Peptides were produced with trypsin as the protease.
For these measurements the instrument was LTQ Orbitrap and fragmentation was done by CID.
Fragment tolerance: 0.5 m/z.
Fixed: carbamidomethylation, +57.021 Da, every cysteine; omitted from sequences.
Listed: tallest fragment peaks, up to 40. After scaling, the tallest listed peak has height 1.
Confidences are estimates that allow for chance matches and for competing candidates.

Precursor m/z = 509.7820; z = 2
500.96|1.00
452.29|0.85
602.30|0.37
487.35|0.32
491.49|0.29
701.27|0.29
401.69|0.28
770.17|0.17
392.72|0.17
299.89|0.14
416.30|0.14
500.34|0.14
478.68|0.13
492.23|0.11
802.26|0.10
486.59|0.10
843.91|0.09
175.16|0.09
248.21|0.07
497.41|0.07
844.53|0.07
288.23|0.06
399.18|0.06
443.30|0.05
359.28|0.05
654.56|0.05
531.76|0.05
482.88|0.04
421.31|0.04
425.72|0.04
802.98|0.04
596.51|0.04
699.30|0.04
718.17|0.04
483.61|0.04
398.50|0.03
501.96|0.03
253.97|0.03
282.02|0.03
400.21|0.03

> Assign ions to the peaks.
175.16 (y1 +R), 288.23 (y2 +I), 359.28 (y3 +A), 487.35 (y4 +K), 602.30 (y5 +D), 401.69 (y7²⁺ +TV), 452.29 (y8²⁺ +T), 844.53 (b8), 392.72 (y7-H2O²⁺), 443.30 (y8-H2O²⁺), 399.18 (b4-H2O), 500.96 (precursor-H2O²⁺)

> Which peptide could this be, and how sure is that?
DTTVDKAIR
Chance of being right: 99%
Not ruled out: none found

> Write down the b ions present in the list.
b8.

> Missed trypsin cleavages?
The peptide has 1, after K6.

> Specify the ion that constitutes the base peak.
Assignment for m/z 500.96: precursor-H2O²⁺, i.e. the whole peptide after loss of water.